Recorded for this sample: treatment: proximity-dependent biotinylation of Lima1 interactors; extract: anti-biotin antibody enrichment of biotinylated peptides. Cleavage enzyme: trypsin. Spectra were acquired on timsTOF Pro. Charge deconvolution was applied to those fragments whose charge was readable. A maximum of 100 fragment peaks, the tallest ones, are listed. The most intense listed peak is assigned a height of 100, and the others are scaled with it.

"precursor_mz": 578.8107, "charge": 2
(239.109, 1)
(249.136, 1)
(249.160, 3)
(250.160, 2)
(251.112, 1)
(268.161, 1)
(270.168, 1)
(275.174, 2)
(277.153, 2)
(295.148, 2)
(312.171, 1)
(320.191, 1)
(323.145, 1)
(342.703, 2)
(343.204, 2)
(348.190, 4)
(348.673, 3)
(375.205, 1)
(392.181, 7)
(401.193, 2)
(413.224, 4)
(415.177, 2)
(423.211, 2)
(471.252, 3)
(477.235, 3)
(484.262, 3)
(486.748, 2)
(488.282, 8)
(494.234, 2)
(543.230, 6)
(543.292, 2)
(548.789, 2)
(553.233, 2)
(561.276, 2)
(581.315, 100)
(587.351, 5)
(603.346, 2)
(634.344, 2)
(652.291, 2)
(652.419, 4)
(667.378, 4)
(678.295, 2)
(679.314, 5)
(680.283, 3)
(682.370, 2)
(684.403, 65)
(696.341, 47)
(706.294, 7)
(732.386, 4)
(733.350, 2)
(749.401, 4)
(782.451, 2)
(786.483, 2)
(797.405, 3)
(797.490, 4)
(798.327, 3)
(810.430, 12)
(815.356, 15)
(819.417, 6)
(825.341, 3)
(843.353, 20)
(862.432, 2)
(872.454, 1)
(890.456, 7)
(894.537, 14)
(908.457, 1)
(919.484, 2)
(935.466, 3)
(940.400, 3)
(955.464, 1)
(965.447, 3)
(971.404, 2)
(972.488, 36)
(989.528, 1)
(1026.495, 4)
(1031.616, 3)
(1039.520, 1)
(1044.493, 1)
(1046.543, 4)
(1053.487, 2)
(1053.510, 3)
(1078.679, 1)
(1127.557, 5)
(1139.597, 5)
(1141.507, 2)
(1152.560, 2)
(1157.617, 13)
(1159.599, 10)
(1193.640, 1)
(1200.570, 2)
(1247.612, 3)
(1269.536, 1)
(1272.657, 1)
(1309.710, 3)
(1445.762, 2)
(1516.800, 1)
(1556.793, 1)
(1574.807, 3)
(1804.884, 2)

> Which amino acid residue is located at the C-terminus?
Residue: arginine (R).

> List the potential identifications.
AIYIDPATHR
Match confidence: near certain

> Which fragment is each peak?
295.148: y2-NH3; 348.190: b3; 348.673: y6++; 392.181: int. YID; 413.224: y3; 484.262: y4; 486.748: y8++; 543.292: y9++; 581.315: y5; 679.314: y6-NH3; 696.341: y6; 955.464: y8-NH3; 972.488: y8

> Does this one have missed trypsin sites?
There are none.

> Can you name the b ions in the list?
b3.

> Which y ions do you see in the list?
y3, y4, y5, y6, y8 and y9.